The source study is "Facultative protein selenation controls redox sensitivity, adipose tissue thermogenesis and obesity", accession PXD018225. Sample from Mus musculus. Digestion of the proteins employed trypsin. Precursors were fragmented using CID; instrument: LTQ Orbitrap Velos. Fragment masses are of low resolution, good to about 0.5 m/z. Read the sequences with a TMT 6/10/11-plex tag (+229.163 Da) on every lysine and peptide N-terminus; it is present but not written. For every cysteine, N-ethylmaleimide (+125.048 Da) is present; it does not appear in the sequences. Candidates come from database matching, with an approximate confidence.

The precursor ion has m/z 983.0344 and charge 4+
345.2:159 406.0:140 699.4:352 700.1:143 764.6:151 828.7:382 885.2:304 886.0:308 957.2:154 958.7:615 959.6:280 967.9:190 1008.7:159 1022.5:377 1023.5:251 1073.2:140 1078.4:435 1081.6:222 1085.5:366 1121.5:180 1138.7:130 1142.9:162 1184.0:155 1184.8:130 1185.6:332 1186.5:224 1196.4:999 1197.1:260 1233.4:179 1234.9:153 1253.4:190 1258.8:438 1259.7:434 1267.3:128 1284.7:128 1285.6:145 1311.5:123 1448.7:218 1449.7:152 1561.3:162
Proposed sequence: DPQEPIMKEEIFGPVLTVYVYPDDKYR (prob. 0.90)
PTMs: only the fixed ones
Elemental formula: C174[13C]12H285N36[15N]3O51S
Calculated monoisotopic mass: 3928.0941 Da
Protein's organism: Mus musculus
Stretches of unproven order: P2-E4, P5-E10, G13-V15, L16-Y19, P22-D23, D24-R27
What each peak is: b12^2 (958.7); b10^2 (828.7); y6 (1022.5); b15^2 (1085.5); b4 (699.4); y7 (1185.6); b11^2 (885.2); y7 13C (1186.5); b1 (345.2); y4^2 (406.0); y8 (1284.7)